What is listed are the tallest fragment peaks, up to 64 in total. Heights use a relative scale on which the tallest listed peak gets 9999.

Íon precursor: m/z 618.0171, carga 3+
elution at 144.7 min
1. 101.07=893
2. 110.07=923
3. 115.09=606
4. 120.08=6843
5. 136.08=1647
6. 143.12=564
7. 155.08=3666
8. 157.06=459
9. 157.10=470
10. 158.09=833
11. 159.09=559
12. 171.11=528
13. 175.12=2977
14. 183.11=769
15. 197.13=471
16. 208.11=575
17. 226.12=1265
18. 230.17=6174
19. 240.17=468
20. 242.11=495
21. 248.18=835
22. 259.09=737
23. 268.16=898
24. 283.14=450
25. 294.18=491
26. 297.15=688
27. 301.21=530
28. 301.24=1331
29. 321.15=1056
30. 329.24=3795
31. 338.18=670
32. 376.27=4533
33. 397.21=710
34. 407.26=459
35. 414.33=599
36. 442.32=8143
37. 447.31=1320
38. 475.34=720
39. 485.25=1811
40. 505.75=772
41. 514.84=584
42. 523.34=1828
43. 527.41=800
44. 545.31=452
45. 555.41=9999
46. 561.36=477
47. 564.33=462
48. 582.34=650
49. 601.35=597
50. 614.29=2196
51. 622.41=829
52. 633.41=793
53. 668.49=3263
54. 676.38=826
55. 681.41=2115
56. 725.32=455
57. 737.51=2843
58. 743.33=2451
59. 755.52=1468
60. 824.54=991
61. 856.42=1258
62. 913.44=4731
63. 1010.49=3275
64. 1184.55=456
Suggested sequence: [TMT6plex]-VLLLSSPGLEEFYR
Conf.: very high
Molecular formula: C84[13C]4H139N18[15N]O24
Calculated mass: 1851.0345 Da
Precursor mass error: -2.7 ppm
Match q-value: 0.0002
Labelled peaks: 555.41 [b3], 442.32 [b2], 120.08 [Imm-F], 230.17 [whole tag], 913.44 [y7], 329.24 [b1], 155.08 [int. PG], 1010.49 [y8], 668.49 [b4], 175.12 [y1], 737.51 [b5-H2O], 743.33 [y5], 614.29 [y4], 485.25 [y3], 136.08 [Imm-Y], 755.52 [b5], 301.24 [a1], 856.42 [y6], 321.15 [y2-NH3], 824.54 [b6-H2O], 268.16 [int. PGL], 158.09 [y1-NH3], 527.41 [a3], 505.75 [y8^2], 259.09 [int. EE], 397.21 [int. PGLE], 338.18 [y2], 414.33 [a2], 143.12 [int. GL-CO], 171.11 [int. GL], 242.11 [int. SPG], 1184.55 [y10], 725.32 [y5-H2O]

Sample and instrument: Organism(s): Mus musculus. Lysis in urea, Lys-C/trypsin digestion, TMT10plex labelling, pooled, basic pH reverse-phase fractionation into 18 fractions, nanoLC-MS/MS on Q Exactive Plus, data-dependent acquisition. Conditions of this sample: material: primary lung fibroblasts; tmt channels: control, hypoosmotic, hyperosmotic, low temperature, high temperature (duplicates) mixed in one run. Protease: trypsin. Fragmentation was done with HCD.